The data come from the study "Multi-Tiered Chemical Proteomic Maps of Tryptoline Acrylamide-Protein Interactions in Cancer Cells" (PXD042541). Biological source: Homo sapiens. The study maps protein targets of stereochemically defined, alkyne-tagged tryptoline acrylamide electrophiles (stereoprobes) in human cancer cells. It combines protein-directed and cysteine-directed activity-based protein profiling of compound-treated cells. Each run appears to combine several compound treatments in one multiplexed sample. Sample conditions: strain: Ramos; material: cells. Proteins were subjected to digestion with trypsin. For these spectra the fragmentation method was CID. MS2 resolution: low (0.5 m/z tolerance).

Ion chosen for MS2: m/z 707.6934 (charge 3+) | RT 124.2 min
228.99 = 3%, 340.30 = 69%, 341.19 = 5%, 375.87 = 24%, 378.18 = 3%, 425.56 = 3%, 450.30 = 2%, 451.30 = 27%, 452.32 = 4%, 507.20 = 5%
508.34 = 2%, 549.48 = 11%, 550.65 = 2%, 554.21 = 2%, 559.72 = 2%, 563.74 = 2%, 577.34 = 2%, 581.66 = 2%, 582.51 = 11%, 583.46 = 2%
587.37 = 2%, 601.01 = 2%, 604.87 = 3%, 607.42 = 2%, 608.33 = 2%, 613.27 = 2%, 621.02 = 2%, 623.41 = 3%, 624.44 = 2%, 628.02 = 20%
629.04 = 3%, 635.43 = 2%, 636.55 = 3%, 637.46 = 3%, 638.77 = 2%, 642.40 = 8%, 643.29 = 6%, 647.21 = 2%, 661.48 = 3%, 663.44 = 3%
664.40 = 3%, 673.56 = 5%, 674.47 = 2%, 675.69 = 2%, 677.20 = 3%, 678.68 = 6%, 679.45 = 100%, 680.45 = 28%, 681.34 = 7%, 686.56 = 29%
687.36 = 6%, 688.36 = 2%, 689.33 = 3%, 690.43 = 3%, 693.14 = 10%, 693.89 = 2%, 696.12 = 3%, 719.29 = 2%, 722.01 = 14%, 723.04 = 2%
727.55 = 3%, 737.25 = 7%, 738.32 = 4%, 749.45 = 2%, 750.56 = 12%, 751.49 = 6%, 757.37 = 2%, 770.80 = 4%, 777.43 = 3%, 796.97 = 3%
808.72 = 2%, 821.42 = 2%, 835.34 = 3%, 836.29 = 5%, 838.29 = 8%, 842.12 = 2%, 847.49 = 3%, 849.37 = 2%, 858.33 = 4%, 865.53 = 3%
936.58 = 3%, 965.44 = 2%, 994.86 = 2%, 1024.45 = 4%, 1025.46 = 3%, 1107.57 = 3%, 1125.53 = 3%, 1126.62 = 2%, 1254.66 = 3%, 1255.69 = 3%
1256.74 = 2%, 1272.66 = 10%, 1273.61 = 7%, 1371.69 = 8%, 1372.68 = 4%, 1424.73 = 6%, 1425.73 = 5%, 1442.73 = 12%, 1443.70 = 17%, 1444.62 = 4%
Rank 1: YDVETETWTFVAPMK(+304.21) 0.99
Formula: C92[13C]7H146N18[15N]2O29S | Calculated monoisotopic mass: 2120.0461 Da | Precursor mass error: +5.8 ppm | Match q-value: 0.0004 | Taxon: Homo sapiens | Measured neutral mass: 2120.058 Da | Order not shown by the fragments: Y1-V3, T5-E6
Peaks accounted for:
ion	m/z
y1	451.30
y2	582.51
y3	679.45
y3^2	340.30
y4	750.56
y4^2	375.87
y7^2	549.48
y8^2	642.40
y9^2	693.14
b3	378.18
b4	507.20
b6	737.25
b7	838.29
b8	1024.45
b9	1125.53
b10	1272.66
b11	1371.69
b11^2	686.56
b12	1442.73
b12^2	722.01
y3-H2O	661.48
b9-H2O	1107.57
b10-H2O^2	628.02
b12-H2O	1424.73
y1 iso1	452.32
b4 iso1	508.34
y2 iso1	583.46
y3 iso1	680.45
b6 iso1	738.32
y4 iso1	751.49
b8 iso1	1025.46
b9 iso1	1126.62
b10 iso1	1273.61
b11 iso1	1372.68
b12-H2O iso1	1425.73